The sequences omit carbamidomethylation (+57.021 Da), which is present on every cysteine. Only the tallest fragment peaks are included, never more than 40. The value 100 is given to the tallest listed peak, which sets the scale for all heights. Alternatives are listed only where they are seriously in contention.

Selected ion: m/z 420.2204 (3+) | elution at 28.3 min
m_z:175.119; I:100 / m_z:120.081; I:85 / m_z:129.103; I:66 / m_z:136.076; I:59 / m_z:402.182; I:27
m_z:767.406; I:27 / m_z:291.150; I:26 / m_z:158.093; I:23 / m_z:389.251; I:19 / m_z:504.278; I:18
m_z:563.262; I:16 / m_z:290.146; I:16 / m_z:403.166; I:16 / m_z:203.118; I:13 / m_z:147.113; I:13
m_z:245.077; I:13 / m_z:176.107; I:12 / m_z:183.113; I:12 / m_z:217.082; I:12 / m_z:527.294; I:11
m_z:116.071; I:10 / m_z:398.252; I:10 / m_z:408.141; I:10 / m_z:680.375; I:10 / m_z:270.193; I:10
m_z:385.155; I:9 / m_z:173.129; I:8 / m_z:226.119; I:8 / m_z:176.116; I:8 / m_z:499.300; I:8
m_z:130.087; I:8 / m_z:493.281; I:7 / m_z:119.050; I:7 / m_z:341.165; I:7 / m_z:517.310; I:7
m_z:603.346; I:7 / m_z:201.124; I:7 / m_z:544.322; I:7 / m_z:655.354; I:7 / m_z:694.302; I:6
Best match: FTDKSYQTLR
Match confidence: 0.99
Alternatives: none
Chemical formula: C56H87N15O18
Share of listed intensity explained: 50%
Backbone bonds with an ion: 5 of 9
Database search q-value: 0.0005
Protein: Probable glutathione peroxidase 8 (Gpx8, Q9D7B7)
Stretches of unproven order: F1-K4, T8-L9
Peak annotations: 175.119 y1 | 120.081 F immonium | 136.076 Y immonium | 767.406 y6 | 158.093 y1-NH3 | 389.251 y3 | 290.146 b5^2 | 217.082 int. TD | 680.375 y5 | 270.193 y2-H2O | 499.300 y4-H2O | 517.310 y4

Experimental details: Species: Mus musculus. AT2 cells isolated, proteins extracted by MPLEx, reduced, alkylated, trypsin digested, C18 desalted; nanoLC (70 cm C18) on Q Exactive HF-X, data-dependent HCD, label-free. Conditions of this sample: strain: C57BL/6J; material: isolated lung alveolar type 2 cells; genotype: Sftpc I73T knock-in (I73T/CreERT). Peptides were generated by digestion with trypsin. Dissociation method: HCD.